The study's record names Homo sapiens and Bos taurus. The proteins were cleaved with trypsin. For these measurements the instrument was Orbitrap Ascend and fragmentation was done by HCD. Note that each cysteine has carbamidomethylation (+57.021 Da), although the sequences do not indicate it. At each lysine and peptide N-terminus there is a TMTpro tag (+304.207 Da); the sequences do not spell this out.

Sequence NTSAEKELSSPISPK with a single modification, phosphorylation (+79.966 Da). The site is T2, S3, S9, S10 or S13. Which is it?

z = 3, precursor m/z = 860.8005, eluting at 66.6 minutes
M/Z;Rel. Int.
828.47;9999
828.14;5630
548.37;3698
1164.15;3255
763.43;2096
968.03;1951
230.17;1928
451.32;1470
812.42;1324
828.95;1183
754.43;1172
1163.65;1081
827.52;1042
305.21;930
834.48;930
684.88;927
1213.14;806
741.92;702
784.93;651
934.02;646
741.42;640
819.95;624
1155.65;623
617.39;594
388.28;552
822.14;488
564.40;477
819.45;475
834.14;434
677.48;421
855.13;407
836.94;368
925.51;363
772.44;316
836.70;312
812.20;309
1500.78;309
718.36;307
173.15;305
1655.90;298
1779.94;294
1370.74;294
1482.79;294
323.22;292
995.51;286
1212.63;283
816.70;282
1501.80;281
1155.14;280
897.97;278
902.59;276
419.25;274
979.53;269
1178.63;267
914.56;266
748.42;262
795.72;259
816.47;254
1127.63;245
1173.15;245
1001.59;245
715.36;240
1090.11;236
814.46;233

S13 fits y3 at 715.36, y5 at 925.51 and b10 at 1655.90; the alternative, S10, fails to. What is seen for b9++ at 784.93, y5 at 925.51 and b10 at 1655.90 fits S13 and does not fit S9. b7++ at 684.88, b8++ at 741.42 and b9++ at 784.93 can be explained by S13 but not by S3. The site is S13, that is, NTSAEKELSSPIS[Phospho]PK.

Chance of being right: 0.99
Assignments: 305.21 -> tag ion | 419.25 -> b1 | 451.32 -> y1 | 548.37 -> y2 | 617.39 -> y3-H3PO4 | 684.88 -> b7++ | 715.36 -> y3 | 741.42 -> b8++ | 741.92 -> b8++ M+1 | 784.93 -> b9++ | 819.45 -> b10-H2O++ | 819.95 -> b10-NH3++ | 827.52 -> y5-H3PO4 | 828.14 -> parent-H3PO4+++ | 828.47 -> parent-H3PO4+++ M+1 | 855.13 -> parent-NH3+++ | 914.56 -> y6-H3PO4 | 925.51 -> y5 | 968.03 -> b13-H3PO4++ | 995.51 -> y6-NH3 | 1001.59 -> y7-H3PO4 | 1212.63 -> y8 | 1655.90 -> b10